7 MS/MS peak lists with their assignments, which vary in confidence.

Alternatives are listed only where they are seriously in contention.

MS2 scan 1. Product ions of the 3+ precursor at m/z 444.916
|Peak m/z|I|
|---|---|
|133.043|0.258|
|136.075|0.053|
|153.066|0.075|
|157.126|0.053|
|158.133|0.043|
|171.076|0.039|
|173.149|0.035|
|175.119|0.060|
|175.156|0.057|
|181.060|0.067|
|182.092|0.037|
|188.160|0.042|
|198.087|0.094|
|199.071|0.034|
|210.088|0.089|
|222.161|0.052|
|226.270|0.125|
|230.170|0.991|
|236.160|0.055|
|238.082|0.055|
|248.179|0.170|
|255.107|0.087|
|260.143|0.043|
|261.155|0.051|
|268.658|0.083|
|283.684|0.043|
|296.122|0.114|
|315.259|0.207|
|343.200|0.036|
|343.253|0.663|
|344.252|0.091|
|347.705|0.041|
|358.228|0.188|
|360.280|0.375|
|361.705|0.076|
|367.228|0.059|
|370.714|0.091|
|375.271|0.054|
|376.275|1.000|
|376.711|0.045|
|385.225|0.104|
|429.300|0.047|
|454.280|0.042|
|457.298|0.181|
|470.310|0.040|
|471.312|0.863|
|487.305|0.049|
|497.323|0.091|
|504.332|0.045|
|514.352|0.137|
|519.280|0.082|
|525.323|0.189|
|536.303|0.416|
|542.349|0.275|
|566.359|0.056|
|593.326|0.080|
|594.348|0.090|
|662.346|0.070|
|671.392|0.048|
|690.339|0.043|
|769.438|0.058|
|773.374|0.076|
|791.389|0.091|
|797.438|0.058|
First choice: (+229.16)-IQAES(-18.01)GC(+57.02)K(+229.16) [90%]
Modifications: a TMT 6/10/11-plex tag on the N-terminus, dehydration on S5, carbamidomethylation on C7 and a TMT 6/10/11-plex tag on K8 | Share of listed intensity explained: 64% | Bonds covered: 7 of 7 | Observed mass: 1331.726 Da
Explained peaks:
133.043 C(cam) immonium
171.076 int. ES(-18.01)-28
181.060 int. ES(-18.01)-18
199.071 int. ES(-18.01)
230.170 tag ion
260.143 y2-17(2+)
268.658 y2(2+)
315.259 a1
343.253 b1
376.275 y1
471.312 b2
514.352 a3
519.280 y2-17
525.323 b3-17
536.303 y2
542.349 b3
593.326 y3
662.346 y4
671.392 b4
769.438 a6
773.374 y5-18
791.389 y5
797.438 b6

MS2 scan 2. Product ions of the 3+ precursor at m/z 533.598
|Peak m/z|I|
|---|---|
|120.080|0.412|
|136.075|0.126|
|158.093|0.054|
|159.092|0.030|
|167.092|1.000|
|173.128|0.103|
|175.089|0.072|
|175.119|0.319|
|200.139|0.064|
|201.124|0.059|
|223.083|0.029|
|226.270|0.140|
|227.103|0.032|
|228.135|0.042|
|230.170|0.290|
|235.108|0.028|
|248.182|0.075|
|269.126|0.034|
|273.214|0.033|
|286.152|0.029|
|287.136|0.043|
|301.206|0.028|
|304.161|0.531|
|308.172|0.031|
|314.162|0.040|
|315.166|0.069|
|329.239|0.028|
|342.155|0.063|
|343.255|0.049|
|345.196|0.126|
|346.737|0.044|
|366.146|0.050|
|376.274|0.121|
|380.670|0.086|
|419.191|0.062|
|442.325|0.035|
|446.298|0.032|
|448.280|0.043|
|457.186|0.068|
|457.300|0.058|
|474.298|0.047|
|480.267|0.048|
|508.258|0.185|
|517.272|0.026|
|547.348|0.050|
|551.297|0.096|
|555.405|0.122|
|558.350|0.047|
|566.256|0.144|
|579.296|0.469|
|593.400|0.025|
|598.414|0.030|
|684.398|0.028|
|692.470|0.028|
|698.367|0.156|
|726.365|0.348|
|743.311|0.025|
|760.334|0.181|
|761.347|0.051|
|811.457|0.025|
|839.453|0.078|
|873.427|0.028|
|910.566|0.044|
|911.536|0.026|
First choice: (+229.16)-DYAFIH(+57.02)FDER [90%]
Modifications: a TMT 6/10/11-plex tag on the N-terminus and carbamidomethylation on H6 | Share of listed intensity explained: 59% | Bonds covered: 9 of 9 | Observed mass: 1597.772 Da
Explained peaks:
120.080 F immonium
136.075 Y immonium
158.093 y1-17
175.119 y1
230.170 tag ion
235.108 int. YA
286.152 y2-18
287.136 y2-17
304.161 y2
308.172 int. IH(+57.02)
314.162 int. H(+57.02)F-28
342.155 int. H(+57.02)F
345.196 b1
380.670 y5(2+)
419.191 y3
480.267 a2
508.258 b2
517.272 b6(2+)
551.297 a3
566.256 y4
579.296 b3
698.367 a4
726.365 b4
743.311 y5-17
760.334 y5
811.457 a5
839.453 b5
873.427 y6

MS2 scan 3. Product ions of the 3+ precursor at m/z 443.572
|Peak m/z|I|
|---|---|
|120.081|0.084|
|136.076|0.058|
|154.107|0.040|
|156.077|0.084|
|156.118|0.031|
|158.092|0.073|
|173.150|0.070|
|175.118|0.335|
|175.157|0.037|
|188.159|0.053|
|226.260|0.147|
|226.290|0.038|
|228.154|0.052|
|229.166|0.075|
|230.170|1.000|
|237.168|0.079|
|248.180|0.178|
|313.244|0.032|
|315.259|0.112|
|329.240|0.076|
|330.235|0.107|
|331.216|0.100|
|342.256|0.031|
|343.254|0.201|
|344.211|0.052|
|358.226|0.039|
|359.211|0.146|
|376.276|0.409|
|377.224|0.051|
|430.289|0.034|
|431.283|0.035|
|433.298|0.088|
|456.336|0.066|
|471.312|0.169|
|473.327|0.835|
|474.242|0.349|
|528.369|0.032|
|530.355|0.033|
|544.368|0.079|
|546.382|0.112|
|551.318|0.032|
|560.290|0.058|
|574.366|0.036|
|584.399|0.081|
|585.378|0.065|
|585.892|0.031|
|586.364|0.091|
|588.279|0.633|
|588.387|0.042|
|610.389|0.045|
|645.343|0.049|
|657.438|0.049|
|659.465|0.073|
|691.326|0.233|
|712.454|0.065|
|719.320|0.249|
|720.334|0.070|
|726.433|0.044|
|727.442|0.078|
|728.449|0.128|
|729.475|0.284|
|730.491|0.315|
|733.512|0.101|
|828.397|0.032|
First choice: (+229.16)-EN(+0.98)NMHPK(+229.16) [95%]; else (+229.16)-ENN(+0.98)MHPK(+229.16) [5%]
Same sequence; the site is what is uncertain.
Modifications: a TMT 6/10/11-plex tag on the N-terminus, deamidation on N2 and a TMT 6/10/11-plex tag on K7 | Share of listed intensity explained: 49% | Bonds covered: 6 of 6 | Observed mass: 1327.694 Da
Explained peaks under the best match:
230.170 tag ion
237.168 y2(2+)
331.216 a1
359.211 b1
376.276 y1
473.327 y2
474.242 b2
560.290 a3
588.279 b3
610.389 y3
691.326 a4
719.320 b4

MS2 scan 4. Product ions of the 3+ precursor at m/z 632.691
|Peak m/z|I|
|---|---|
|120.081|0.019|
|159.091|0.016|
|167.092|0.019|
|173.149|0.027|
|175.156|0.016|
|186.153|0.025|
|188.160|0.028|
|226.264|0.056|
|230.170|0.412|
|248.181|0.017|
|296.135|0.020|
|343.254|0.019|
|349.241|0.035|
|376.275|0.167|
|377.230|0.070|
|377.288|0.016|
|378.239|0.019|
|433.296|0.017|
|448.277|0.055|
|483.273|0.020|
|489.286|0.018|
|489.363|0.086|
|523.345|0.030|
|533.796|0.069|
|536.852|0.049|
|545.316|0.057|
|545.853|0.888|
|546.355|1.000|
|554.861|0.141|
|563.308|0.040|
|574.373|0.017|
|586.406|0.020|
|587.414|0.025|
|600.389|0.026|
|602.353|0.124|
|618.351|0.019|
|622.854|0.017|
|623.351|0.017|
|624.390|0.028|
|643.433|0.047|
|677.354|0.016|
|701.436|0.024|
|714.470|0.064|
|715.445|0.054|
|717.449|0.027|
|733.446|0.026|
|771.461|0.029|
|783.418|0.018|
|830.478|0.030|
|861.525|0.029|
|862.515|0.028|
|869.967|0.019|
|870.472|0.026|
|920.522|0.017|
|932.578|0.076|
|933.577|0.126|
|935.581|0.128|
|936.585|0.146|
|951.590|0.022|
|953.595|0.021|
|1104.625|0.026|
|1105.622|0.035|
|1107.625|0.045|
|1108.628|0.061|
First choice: (+229.16)-TTGIVETH(+57.02)FTFK(+229.16) [40%]; else anything else [60%]
Observed mass: 1895.051 Da
Explained peaks:
120.081 F immonium
230.170 tag ion
376.275 y1
377.230 y4-18(2+)
483.273 y5(2+)
489.286 b3
523.345 y2
533.796 y6(2+)
563.308 b8(2+)
624.390 y3
701.436 b5
771.461 y4
830.478 b6

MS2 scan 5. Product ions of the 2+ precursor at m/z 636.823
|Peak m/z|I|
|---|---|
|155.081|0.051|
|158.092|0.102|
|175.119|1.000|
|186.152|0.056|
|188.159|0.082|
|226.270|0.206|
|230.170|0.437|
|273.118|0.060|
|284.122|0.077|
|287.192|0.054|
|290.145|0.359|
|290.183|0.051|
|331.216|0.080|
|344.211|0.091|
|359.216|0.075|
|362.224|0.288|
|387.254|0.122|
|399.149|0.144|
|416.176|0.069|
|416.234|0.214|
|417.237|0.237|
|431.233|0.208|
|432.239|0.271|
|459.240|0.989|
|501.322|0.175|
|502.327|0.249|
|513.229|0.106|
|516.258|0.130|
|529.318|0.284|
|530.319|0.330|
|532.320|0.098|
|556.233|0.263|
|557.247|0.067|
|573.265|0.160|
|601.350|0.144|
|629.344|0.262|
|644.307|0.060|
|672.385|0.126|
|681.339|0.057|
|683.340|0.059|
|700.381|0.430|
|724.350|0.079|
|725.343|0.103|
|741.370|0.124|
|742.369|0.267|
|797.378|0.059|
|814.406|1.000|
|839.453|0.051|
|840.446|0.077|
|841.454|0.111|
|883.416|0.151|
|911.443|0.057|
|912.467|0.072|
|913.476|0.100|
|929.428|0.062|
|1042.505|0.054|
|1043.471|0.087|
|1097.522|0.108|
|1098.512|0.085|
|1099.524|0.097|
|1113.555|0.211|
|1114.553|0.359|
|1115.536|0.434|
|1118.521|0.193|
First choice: (+229.16)-GGN(+0.98)GLAPGEDR [99%]
Modifications: a TMT 6/10/11-plex tag on the N-terminus and deamidation on N3 | Share of listed intensity explained: 51% | Bonds covered: 8 of 10 | Observed mass: 1271.631 Da
Explained peaks:
155.081 int. PG
158.092 y1-17
175.119 y1
230.170 tag ion
273.118 y2-17
284.122 int. PGE
287.192 b1
290.145 y2
344.211 b2
399.149 int. PGED
459.240 b3
516.258 b4
556.233 y5-17
573.265 y5
601.350 a5
629.344 b5
644.307 y6
672.385 a6
700.381 b6
797.378 y8-17
814.406 y8
929.428 y9
1098.512 b10
1099.524 b10+i

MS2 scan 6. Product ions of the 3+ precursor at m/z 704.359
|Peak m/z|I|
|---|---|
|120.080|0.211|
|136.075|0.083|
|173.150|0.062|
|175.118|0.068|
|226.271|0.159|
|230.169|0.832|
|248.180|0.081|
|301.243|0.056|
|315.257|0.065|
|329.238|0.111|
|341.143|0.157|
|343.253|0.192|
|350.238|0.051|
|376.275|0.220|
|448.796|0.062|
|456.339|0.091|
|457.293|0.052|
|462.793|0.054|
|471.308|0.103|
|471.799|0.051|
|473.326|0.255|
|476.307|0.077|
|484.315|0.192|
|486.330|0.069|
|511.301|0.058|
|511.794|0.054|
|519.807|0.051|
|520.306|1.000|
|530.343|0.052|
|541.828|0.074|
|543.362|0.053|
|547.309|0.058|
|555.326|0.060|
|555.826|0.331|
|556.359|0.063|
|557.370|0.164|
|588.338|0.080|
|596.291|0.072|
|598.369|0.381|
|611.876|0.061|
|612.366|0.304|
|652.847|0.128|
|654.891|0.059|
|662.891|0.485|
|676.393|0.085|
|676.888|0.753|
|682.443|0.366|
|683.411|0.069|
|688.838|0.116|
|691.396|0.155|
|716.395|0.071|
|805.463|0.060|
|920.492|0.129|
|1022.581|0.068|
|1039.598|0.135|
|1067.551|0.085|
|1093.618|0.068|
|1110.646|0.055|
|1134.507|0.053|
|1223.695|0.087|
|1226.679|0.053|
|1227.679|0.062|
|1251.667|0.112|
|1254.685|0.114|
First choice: (+229.16)-VFITDDFH(+57.02)DMMPK(+229.16) [40%]; else anything else [60%]
Observed mass: 2110.055 Da
Explained peaks:
120.080 F immonium
230.169 tag ion
301.243 a1
329.238 b1
376.275 y1
473.326 y2
476.307 b2
596.291 y7(2+)
688.838 b9(2+)
805.463 b5
920.492 b6
1067.551 b7

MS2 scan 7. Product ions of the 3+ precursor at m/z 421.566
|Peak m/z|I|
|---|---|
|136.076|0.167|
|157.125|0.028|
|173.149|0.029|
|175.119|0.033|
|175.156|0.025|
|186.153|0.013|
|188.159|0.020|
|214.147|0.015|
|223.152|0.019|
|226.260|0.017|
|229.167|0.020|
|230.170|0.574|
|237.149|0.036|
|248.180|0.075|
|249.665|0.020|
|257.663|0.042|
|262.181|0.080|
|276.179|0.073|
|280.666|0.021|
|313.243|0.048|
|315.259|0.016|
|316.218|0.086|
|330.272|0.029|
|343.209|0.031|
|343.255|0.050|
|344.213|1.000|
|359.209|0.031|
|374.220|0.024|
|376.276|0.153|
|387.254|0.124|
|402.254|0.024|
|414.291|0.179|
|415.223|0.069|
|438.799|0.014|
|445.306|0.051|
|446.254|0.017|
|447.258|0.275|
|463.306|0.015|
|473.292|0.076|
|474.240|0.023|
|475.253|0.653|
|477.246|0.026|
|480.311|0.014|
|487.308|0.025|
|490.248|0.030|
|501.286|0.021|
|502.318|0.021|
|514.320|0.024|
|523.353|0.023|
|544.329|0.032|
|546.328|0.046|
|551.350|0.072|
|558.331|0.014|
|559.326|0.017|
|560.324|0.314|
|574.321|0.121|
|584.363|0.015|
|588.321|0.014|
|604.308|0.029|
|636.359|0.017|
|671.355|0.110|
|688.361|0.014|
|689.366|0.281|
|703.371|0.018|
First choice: (+229.16)-NMVEDS(-18.01)K(+229.16) [50%]; else (+229.16)-NMVED(-18.01)SK(+229.16) [40%]
Same sequence; the site is what is uncertain.
Observed mass: 1261.676 Da
Explained peaks under the best match:
214.147 y2-18(2+)
223.152 y2(2+)
230.170 tag ion
280.666 y3(2+)
316.218 a1
344.213 b1
376.276 y1
447.258 a2
475.253 b2
546.328 a3
560.324 y3
574.321 b3
671.355 y4-18
689.366 y4

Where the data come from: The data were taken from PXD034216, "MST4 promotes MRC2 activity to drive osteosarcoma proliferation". Source organism: Homo sapiens. Recorded for this sample: strain: SaOS-2; material: osteosarcoma cells; tmt mix: MST4 overexpression and empty vector control, three replicates each. Digestion of the proteins employed trypsin. Instrument: Orbitrap Fusion; fragmentation: HCD.